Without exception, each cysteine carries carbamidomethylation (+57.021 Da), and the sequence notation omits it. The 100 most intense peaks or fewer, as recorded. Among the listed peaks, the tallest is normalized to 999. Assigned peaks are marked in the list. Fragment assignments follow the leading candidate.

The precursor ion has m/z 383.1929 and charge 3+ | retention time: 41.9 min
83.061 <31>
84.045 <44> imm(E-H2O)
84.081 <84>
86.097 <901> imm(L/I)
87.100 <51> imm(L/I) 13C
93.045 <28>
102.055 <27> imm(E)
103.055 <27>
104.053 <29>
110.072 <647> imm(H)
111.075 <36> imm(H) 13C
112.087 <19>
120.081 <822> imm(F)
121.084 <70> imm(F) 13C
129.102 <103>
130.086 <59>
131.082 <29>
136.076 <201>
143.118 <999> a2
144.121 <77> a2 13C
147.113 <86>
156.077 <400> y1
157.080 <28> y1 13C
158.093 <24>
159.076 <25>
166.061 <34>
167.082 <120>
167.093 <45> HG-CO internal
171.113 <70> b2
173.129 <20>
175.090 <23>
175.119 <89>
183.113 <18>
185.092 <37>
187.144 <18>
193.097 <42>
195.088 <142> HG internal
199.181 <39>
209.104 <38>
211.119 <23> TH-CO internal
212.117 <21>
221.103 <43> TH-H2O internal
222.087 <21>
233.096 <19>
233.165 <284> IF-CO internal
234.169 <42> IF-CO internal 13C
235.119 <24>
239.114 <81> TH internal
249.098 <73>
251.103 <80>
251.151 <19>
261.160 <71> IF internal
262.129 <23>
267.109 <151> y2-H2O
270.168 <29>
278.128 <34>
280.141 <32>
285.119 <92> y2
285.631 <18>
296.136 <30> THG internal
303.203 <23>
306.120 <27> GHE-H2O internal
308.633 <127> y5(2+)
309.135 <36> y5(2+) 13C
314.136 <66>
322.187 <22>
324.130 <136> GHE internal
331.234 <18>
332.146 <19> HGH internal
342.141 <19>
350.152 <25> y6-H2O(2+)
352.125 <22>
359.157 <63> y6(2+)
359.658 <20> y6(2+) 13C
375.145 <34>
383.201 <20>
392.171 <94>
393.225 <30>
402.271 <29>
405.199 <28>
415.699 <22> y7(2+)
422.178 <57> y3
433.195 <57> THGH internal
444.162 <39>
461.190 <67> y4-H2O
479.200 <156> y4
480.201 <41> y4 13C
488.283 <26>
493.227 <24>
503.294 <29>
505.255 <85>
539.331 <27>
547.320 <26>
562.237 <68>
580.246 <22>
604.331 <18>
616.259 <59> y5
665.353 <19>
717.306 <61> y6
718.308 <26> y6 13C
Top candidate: GIFLTHGHEH - 99%
Monoisotopic mass: 1146.5570 Da
Intensity explained: 72%
Backbone bonds with an ion: 8 of 9
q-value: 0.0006
From protein: Ribonuclease J 2 (rnj2, Q99UJ7)
Location: 71-80
Organism: Staphylococcus aureus
Termini: one end was not made by the enzyme

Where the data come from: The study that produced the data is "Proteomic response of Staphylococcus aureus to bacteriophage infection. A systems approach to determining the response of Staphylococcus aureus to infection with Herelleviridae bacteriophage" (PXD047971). The sample material stems from Staphylococcus aureus. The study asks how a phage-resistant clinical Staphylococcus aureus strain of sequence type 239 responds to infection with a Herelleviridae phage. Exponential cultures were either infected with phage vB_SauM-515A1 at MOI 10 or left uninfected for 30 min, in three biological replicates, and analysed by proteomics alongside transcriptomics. Experimental condition: strain: SA191REV (sequence type 239); material: cells; medium: LB. The digest was prepared with trypsin. Instrument of acquisition: Q Exactive HF.